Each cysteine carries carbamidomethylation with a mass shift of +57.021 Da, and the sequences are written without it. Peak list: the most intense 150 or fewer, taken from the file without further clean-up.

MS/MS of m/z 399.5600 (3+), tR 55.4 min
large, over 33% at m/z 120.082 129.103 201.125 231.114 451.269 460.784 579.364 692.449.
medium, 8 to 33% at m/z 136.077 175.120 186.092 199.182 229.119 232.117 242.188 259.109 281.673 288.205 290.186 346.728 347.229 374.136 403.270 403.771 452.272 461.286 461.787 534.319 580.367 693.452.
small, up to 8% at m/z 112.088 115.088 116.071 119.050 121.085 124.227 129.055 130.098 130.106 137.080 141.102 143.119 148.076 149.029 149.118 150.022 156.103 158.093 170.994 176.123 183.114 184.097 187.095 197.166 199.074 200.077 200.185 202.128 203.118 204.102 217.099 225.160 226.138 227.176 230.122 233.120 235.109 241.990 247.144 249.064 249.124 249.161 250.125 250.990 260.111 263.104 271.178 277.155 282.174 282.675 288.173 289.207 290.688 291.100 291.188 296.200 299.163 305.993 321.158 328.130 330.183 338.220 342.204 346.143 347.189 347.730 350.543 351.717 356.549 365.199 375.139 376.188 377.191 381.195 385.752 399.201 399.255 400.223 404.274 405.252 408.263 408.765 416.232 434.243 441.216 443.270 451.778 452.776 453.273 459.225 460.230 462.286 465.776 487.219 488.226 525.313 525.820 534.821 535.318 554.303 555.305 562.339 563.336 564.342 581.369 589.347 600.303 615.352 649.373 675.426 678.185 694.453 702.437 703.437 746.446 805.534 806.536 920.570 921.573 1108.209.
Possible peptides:
1. EFDLLKYIR | 90%
PTMs: none | Elemental formula: C57H89N13O15 | Explained intensity: 76% | Backbone bonds with an ion: 8 of 8
Ions assigned: R-NH3 immonium (112.09), F immonium (120.08), F immonium M+1 (121.09), Y immonium (136.08), Y immonium M+1 (137.08), y1-NH3 (158.09), y1 (175.12), y1 M+1 (176.12), int(LL-CO) (199.18), int(LL-CO) M+1 (200.19), int(DL-CO) (201.13), int(DL-CO) M+1 (202.13), y3++ (226.14), int(LL) (227.18), int(DL) (229.12), int(DL) M+1 (230.12), int(FD-CO) (235.11), int(LK) (242.19), a2 (249.12), int(YI-CO) (249.16), b2-H2O (259.11), b2-H2O M+1 (260.11), int(FD) (263.10), y2-NH3 (271.18), int(YI) (277.16), y4-NH3++ (281.67), y4-NH3++ M+1 (282.17), y4-NH3++ M+2 (282.68), y2 (288.21), y2 M+1 (289.21), y4++ (290.19), y4++ M+1 (290.69), y4++ M+2 (291.19), int(DLL) (342.20), y5++ (346.73), y5++ M+1 (347.23), y5++ M+2 (347.73), y8+++ (356.55), b6-NH3++ (365.20), b3-H2O (374.14), b3-H2O M+1 (375.14), int(FDL) (376.19), int(FDL) M+1 (377.19), y6++ (403.27), y6++ M+1 (403.77), y6++ M+2 (404.27), int(LKY) (405.25), y3-NH3 (434.24), y3 (451.27), y7-H2O++ (451.78), y3 M+1 (452.27), y3 M+2 (453.27), y7++ (460.78), y7++ M+1 (461.29), y7++ M+2 (461.79), y7++ M+3 (462.29), b4-H2O (487.22), b4-H2O M+1 (488.23), y8-H2O++ (525.31), y8++ (534.32), y8++ M+1 (534.82), y8++ M+2 (535.32), y4-NH3 (562.34), y4 (579.36), y4 M+1 (580.37), y4 M+2 (581.37), b5-H2O (600.30), y5-NH3 (675.43), y5 (692.45), y5 M+1 (693.45), y5 M+2 (694.45), y6 (805.53), y6 M+1 (806.54)

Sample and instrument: Derived from Homo sapiens. The proteins were cleaved with trypsin. The method of fragmentation was HCD.